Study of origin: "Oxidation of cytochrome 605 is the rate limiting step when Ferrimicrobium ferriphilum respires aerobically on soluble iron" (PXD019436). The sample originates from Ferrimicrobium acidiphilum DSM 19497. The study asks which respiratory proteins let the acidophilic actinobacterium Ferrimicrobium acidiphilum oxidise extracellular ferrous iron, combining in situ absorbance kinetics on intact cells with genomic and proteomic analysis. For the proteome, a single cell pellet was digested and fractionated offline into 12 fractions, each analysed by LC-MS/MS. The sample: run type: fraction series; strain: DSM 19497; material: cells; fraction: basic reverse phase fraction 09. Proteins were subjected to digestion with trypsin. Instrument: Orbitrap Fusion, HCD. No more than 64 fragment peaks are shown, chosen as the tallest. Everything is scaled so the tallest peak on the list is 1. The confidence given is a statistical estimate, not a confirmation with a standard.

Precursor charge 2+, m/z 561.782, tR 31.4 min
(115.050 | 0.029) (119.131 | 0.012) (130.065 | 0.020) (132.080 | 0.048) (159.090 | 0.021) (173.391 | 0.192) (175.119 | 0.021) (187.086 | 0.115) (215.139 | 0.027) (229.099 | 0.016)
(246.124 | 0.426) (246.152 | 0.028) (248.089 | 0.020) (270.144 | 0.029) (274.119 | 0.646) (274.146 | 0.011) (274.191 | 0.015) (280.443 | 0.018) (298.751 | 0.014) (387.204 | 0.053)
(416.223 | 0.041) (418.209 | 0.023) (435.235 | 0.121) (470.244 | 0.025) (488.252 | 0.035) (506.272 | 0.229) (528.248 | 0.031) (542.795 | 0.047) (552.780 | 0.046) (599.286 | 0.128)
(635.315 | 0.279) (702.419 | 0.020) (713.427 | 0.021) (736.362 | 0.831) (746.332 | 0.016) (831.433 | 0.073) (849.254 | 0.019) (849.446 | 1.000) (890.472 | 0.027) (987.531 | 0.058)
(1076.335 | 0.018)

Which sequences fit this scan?
SWLTEAPYR (99%)

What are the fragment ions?
175.12 -> y1 | 435.24 -> y3 | 506.27 -> y4 | 635.32 -> y5 | 736.36 -> y6 | 849.45 -> y7 | 274.12 -> b2 | 387.20 -> b3 | 488.25 -> b4 | 418.21 -> y3-NH3 | 831.43 -> y7-H2O | 416.22 -> y7-H2O++ | 470.24 -> b4-H2O | 599.29 -> b5-H2O | 246.12 -> a2 | 552.78 -> p-H2O++ | 215.14 -> LT internal | 159.09 -> imm. W

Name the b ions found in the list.
b2, b3 and b4.

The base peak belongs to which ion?
The peak at m/z 849.446 is y7: the last 7 residues (LTEAPYR), charge 1+.

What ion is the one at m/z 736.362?
mz=736.362; ion=y6; description=the last 6 residues (TEAPYR), charge 1+